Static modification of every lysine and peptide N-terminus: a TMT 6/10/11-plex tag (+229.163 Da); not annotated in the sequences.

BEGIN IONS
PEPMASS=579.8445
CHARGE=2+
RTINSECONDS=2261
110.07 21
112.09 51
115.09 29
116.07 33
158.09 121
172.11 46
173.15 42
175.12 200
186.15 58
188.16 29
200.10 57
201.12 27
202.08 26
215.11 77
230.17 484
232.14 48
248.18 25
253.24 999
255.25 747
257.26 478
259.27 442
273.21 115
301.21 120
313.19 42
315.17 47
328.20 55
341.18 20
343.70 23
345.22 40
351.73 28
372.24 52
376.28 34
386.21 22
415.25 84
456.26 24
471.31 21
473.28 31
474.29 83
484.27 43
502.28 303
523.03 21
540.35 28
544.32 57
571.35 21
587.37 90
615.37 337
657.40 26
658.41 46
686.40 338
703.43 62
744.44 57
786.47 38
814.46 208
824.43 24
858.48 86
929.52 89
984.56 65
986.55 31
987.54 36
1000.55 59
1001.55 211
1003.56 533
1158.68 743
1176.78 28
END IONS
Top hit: ANSLAQLGR (very strong, 99%)
Modified residues: only the fixed ones
Intensity explained: 48%
Bond coverage: 8 of 8
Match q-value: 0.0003
Protein's organism: Pisum sativum
Residues whose order the peaks leave open: none
Peak identities: 112.09 = immonium R-NH3, 158.09 = y1-NH3, 175.12 = y1, 215.11 = y2-NH3, 230.17 = intact tag, 232.14 = y2, 273.21 = a1, 301.21 = b1, 313.19 = internal LAQ, 315.17 = internal NSL, 328.20 = y3-NH3, 345.22 = y3, 386.21 = internal NSLA, 415.25 = b2, 456.26 = y4-NH3, 473.28 = y4, 474.29 = a3, 484.27 = b3-H2O, 502.28 = b3, 544.32 = y5, 587.37 = a4, 615.37 = b4, 657.40 = y6, 658.41 = a5, 686.40 = b5, 744.44 = y7, 786.47 = a6, 814.46 = b6, 858.48 = y8, 984.56 = b8, 1158.68 = prec

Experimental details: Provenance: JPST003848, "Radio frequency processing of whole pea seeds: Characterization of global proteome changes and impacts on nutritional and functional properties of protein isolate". Taxonomy: Lathyrus oleraceus subsp. oleraceus. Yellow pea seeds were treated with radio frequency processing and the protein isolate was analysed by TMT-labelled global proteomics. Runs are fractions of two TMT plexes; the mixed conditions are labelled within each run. Sample conditions: material: seed protein isolate. Proteolysis was carried out with trypsin. Instrument = Q Exactive.